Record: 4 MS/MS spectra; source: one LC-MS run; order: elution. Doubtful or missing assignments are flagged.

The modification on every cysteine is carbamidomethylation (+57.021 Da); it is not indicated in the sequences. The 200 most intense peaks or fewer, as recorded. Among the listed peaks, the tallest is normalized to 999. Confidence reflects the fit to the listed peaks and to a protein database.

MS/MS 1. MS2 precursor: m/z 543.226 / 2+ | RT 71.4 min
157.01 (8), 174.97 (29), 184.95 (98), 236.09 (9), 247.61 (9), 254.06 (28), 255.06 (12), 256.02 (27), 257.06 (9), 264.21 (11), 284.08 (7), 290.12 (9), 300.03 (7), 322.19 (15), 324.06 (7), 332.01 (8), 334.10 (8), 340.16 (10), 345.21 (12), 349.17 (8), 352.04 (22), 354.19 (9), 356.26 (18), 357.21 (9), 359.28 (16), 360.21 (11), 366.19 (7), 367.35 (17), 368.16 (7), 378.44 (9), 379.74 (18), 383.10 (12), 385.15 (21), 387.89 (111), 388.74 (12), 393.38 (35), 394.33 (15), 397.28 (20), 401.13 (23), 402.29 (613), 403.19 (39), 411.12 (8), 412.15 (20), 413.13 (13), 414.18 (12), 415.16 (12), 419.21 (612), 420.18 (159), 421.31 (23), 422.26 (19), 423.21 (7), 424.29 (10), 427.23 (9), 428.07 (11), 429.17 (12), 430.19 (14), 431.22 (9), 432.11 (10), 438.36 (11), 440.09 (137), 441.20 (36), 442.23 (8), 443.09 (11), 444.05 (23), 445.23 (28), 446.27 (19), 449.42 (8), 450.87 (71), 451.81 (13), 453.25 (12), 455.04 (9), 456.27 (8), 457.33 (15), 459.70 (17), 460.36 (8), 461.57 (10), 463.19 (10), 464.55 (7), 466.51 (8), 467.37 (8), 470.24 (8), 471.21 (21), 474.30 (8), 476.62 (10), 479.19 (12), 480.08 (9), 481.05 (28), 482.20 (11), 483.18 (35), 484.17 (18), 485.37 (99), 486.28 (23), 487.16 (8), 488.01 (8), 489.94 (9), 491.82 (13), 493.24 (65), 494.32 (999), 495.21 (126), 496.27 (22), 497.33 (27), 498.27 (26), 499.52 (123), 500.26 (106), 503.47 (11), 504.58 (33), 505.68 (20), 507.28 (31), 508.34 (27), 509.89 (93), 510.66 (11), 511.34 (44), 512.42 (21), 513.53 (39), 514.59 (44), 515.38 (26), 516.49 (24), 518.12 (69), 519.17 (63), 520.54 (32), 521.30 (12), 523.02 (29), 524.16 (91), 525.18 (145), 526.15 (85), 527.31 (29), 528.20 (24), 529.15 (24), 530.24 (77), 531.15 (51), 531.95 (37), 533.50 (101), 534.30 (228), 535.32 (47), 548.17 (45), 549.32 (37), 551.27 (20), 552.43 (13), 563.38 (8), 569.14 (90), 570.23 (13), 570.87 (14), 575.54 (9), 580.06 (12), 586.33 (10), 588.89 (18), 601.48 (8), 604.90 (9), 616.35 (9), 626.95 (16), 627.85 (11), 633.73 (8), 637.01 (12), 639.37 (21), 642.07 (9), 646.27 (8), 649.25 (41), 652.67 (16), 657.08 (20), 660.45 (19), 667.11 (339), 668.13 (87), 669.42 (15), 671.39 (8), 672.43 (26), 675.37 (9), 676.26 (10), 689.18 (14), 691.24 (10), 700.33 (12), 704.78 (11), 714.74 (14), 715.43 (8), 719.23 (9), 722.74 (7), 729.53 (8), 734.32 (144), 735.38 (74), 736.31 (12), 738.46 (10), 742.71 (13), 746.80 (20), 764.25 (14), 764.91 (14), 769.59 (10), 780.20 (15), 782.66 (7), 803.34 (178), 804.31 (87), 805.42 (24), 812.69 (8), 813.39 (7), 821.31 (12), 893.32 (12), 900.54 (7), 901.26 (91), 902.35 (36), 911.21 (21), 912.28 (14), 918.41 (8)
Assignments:
| m/z | ion |
|---|---|
| 174.97 | y1 |
| 419.21 | y3 |
| 548.17 | y4 |
| 734.32 | y5 |
| 901.26 | y6 |
| 184.95 | b2 |
| 352.04 | b3 |
| 667.11 | b5 |
| 911.21 | b7 |
| 401.13 | y3-H2O |
| 530.24 | y4-H2O |
| 803.34 | y6-H3PO4 |
| 402.29 | y6-H3PO4++ |
| 254.06 | b3-H3PO4 |
| 440.09 | b4-H3PO4 |
| 569.14 | b5-H3PO4 |
| 494.32 | precursor-H3PO4++ |
| 534.30 | precursor-H2O++ |
| 420.18 | y3 isotope |
| 441.20 | b4-H3PO4 isotope |
| 570.23 | b5-H3PO4 isotope |
| 668.13 | b5 isotope |
| 735.38 | y5 isotope |
| 804.31 | y6-H3PO4 isotope |
| 902.35 | y6 isotope |
| 912.28 | b7 isotope |
Call: SPS[+79.9663]WEPFR
Assignment confidence: probable
Source protein: Heat shock protein beta-1 (Hspb1, P14602); Residues the ladder does not order: S1-P2, P6-F7

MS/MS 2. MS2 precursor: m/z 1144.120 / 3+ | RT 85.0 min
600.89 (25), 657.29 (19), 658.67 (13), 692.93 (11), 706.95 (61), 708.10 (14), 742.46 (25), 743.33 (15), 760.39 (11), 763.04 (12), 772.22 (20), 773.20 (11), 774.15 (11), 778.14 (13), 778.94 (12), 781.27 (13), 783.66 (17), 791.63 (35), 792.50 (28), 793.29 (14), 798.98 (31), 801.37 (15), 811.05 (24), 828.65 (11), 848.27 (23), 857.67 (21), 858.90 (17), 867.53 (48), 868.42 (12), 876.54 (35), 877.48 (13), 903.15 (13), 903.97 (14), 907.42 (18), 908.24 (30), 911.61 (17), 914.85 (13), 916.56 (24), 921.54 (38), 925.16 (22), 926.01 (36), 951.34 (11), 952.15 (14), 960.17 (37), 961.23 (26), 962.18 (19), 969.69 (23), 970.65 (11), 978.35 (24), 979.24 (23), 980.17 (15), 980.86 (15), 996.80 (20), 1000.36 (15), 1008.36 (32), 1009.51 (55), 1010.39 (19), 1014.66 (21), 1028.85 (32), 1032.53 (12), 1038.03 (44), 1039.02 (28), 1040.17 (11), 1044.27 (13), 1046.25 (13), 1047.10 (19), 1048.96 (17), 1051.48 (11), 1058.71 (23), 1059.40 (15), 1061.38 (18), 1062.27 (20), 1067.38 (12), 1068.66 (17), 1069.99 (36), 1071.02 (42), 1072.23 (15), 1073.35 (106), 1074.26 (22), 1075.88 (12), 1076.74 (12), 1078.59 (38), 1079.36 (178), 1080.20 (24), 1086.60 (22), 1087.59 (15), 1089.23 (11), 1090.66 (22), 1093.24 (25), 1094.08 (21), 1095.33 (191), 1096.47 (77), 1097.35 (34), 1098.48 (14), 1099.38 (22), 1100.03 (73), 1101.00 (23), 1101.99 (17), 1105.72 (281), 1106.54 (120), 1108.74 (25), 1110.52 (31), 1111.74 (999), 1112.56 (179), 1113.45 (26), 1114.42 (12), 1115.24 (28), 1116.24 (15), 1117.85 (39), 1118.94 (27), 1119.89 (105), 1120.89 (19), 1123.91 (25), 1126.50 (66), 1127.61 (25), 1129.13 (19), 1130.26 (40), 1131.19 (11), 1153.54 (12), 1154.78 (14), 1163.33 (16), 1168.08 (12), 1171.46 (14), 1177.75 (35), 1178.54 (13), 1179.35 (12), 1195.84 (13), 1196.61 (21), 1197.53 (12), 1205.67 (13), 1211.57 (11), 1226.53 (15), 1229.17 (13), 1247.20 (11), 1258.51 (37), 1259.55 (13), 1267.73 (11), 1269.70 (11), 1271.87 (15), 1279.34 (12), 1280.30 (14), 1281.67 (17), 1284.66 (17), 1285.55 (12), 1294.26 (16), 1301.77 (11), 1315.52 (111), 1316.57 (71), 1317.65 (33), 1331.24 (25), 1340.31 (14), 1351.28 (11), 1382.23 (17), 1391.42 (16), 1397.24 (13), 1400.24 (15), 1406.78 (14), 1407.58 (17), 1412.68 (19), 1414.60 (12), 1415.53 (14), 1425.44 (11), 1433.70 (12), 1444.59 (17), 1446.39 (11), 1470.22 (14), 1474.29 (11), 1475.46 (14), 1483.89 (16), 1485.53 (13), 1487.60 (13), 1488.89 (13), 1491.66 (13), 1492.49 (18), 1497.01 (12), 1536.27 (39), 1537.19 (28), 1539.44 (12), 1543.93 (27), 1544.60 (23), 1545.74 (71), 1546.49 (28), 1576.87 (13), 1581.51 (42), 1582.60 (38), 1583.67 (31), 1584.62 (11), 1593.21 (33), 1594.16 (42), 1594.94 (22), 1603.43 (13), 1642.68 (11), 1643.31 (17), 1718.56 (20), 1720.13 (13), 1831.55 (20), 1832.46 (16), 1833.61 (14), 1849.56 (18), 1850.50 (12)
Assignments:
| m/z | ion |
|---|---|
| 1008.36 | y8 |
| 1095.33 | y9 |
| 1258.51 | y10 |
| 1315.52 | y11 |
| 1581.51 | y13 |
| 1117.85 | y18++ |
| 772.22 | b7 |
| 1079.36 | b10-H2O |
| 1009.51 | b18-H3PO4++ |
| 1038.03 | b19-H3PO4++ |
| 1119.89 | b20-H3PO4++ |
| 1111.74 | precursor-H3PO4+++ |
| 773.20 | b7 isotope |
| 1080.20 | b10-H2O isotope |
| 1096.47 | y9 isotope |
| 1259.55 | y10 isotope |
| 1316.57 | y11 isotope |
| 1582.60 | y13 isotope |
Call: ESESSDHPPMVS[+79.9663]EEDIS[+79.9663]VGYSTFQDCLPK
Assignment confidence: likely
Competing matches: ES[+79.9663]ESSDHPPMVSEEDIS[+79.9663]VGYSTFQDCLPK (unlikely); ESES[+79.9663]SDHPPMVSEEDIS[+79.9663]VGYSTFQDCLPK (unlikely); ESESS[+79.9663]DHPPMVSEEDIS[+79.9663]VGYSTFQDCLPK (unlikely)
The peaks do not settle the modification site.
Source protein: Ankyrin-2 (Ank2, Q8C8R3)

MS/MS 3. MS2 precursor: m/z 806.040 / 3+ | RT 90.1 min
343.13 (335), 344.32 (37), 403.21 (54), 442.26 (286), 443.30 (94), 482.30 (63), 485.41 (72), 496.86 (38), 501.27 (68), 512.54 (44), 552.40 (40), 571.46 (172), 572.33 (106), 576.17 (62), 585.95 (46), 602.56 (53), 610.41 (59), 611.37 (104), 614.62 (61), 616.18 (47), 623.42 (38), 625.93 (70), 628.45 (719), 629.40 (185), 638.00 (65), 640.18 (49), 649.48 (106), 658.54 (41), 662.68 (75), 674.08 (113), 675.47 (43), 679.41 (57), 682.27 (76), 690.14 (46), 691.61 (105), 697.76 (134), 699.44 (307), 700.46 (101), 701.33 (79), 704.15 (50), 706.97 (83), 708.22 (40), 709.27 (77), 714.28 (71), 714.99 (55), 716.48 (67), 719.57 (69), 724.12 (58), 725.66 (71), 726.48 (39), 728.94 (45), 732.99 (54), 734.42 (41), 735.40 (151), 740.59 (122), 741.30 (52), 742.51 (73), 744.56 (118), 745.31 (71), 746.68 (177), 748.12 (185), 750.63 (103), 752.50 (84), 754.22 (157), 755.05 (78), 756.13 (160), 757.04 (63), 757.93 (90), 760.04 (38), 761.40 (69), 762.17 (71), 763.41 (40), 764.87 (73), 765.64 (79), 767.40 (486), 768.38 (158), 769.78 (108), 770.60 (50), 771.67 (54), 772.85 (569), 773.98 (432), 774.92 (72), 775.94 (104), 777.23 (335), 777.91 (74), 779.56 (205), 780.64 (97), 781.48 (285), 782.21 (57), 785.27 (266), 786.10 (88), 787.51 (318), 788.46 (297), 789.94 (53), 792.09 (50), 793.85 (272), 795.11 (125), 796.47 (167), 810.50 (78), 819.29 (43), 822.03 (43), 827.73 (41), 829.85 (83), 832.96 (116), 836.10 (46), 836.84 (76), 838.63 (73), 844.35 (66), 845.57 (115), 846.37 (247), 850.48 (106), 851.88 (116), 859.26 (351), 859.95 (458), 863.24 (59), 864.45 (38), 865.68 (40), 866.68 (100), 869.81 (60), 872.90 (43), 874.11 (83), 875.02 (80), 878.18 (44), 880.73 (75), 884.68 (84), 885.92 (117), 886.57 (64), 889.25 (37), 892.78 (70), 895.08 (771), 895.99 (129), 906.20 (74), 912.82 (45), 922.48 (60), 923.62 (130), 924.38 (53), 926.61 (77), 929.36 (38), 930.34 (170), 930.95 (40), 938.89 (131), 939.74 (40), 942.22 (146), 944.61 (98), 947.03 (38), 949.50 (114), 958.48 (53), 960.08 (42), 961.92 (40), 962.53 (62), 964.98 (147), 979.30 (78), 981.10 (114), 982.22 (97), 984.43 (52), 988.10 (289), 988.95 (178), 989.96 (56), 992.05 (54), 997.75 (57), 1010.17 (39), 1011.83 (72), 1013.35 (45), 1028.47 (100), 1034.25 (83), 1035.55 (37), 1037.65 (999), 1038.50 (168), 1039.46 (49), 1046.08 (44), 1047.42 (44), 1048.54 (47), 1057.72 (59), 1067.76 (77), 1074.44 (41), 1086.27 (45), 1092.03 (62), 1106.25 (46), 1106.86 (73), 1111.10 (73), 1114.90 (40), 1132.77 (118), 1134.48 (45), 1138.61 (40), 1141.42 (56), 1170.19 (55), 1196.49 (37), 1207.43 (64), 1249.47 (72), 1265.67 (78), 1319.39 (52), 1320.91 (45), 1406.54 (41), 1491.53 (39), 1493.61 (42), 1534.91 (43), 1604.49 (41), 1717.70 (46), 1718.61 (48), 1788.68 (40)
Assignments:
| m/z | ion |
|---|---|
| 343.13 | y3 |
| 442.26 | y4 |
| 571.46 | y5 |
| 628.45 | y6 |
| 699.44 | y7 |
| 1249.47 | b12 |
| 1491.53 | b14 |
| 746.68 | b14++ |
| 1717.70 | b16 |
| 859.26 | b16++ |
| 895.08 | b17++ |
| 923.62 | b18++ |
| 988.10 | b19++ |
| 1037.65 | b20++ |
| 611.37 | y6-NH3 |
| 777.23 | b8-H2O |
| 754.22 | b15-H3PO4++ |
| 793.85 | b15-H2O++ |
| 850.48 | b16-H2O++ |
| 885.92 | b17-H2O++ |
| 938.89 | b19-H3PO4++ |
| 1028.47 | b20-H2O++ |
| 767.40 | a8 |
| 443.30 | y4 isotope |
| 629.40 | y6 isotope |
| 700.46 | y7 isotope |
| 1718.61 | b16 isotope |
Call: TALPTS[+79.9663]GSS[+79.9663]TGELELLAGEVPAR
Assignment confidence: unlikely
Competing matches: T[+79.9663]ALPTS[+79.9663]GSSTGELELLAGEVPAR (unlikely); T[+79.9663]ALPTSGSS[+79.9663]TGELELLAGEVPAR (unlikely); TALPT[+79.9663]SGSS[+79.9663]TGELELLAGEVPAR (unlikely)
The peaks do not settle the modification site.

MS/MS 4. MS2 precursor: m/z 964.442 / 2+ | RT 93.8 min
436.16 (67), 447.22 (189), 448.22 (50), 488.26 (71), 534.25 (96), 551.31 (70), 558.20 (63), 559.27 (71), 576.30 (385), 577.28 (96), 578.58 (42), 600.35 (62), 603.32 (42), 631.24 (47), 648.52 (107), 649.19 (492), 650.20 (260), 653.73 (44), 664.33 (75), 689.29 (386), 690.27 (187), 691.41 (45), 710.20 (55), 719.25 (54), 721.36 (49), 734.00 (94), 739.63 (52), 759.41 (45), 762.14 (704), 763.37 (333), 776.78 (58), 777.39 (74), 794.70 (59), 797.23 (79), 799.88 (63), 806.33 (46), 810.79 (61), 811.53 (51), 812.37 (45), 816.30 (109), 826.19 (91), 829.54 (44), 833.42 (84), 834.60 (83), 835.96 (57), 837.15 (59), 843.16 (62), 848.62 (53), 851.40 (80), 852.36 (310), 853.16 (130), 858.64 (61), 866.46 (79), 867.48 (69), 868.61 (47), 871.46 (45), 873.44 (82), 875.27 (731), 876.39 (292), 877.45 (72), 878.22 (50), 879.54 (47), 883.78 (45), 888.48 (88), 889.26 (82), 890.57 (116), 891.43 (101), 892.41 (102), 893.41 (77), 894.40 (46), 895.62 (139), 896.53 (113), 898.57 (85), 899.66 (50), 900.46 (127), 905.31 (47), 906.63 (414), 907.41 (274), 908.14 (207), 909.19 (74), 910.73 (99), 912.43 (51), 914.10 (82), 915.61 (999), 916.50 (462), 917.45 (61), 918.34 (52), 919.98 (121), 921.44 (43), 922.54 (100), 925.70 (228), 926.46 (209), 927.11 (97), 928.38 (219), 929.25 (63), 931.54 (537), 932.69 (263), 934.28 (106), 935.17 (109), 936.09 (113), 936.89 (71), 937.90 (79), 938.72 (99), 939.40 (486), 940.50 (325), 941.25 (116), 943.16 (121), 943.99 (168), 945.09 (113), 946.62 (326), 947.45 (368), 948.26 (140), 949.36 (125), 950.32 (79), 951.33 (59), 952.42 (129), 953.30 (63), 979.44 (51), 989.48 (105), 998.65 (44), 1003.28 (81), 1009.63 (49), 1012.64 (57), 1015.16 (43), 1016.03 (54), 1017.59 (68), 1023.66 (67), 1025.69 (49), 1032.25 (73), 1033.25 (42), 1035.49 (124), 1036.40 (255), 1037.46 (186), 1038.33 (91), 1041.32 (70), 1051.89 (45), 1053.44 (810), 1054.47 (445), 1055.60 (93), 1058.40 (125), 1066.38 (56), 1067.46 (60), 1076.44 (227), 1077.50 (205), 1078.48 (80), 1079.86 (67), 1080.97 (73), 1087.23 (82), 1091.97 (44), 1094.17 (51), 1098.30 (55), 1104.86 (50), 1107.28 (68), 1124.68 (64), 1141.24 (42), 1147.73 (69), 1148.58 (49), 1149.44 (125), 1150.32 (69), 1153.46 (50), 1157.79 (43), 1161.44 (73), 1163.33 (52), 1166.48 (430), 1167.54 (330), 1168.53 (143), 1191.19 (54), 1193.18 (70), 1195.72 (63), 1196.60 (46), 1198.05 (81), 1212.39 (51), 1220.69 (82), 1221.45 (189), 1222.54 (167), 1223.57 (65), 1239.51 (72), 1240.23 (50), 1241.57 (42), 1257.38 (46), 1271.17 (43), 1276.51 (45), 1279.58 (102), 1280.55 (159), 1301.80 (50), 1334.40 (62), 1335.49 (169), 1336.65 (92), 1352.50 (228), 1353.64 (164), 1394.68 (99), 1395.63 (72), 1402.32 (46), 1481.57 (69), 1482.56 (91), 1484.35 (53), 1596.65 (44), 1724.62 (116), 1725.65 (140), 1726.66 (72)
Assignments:
| m/z | ion |
|---|---|
| 447.22 | y4 |
| 576.30 | y5 |
| 689.29 | y6 |
| 852.36 | y7 |
| 939.40 | y8 |
| 1053.44 | y9 |
| 1166.48 | y10 |
| 1279.58 | y11 |
| 1394.68 | y12 |
| 534.25 | b4 |
| 649.19 | b5 |
| 875.27 | b7 |
| 989.48 | b8 |
| 1076.44 | b9 |
| 1239.51 | b10 |
| 1352.50 | b11 |
| 1481.57 | b12 |
| 1724.62 | b14 |
| 558.20 | y5-H2O |
| 921.44 | y8-H2O |
| 1036.40 | y9-NH3 |
| 436.16 | b4-H3PO4 |
| 551.31 | b5-H3PO4 |
| 664.33 | b6-H3PO4 |
| 777.39 | b7-H3PO4 |
| 1058.40 | b9-H2O |
| 1221.45 | b10-H2O |
| 1335.49 | b11-NH3 |
| 762.14 | b6 or y13++ |
| 915.61 | precursor-H3PO4++ |
| 448.22 | y4 isotope |
| 577.28 | y5 isotope |
| 650.20 | b5 isotope |
| 690.27 | y6 isotope |
| 853.16 | y7 isotope |
| 876.39 | b7 isotope |
| 940.50 | y8 isotope |
| 1037.46 | y9-NH3 isotope |
| 1054.47 | y9 isotope |
| 1167.54 | y10 isotope |
| 1222.54 | b10-H2O isotope |
| 1336.65 | b11-NH3 isotope |
| 1353.64 | b11 isotope |
| 1395.63 | y12 isotope |
| 1725.65 | b14 isotope |
Call: [-17.0265]-QLT[+79.9663]QDLLNSYIENEGK
Assignment confidence: confident
Source protein: Heat shock 70 kDa protein 4L (Hspa4l, P48722); Residues the ladder does not order: Q1-Q4, N13-E14, G15-K16

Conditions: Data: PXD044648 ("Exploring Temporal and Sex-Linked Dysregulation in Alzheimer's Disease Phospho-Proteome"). Organism(s): Mus musculus. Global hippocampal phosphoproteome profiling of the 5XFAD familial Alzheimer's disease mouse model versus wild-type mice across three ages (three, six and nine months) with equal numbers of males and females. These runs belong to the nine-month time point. Hippocampus lysed in 2% SDS with protease/phosphatase inhibitors, FASP digestion with LysC/trypsin, C18 desalting, TiO2 phosphopeptide enrichment; 300 ng injected, randomized; NanoAcquity UPLC with Orbitrap Elite LC-MS/MS. Recorded for this sample: material: hippocampus; time: 9 months of age; extract: TiO2-enriched phosphopeptides. Enzyme used for proteolysis: trypsin. Fragmentation: CID; instrument: LTQ Orbitrap Elite. The fragment scans are low resolution (about ±0.5 m/z).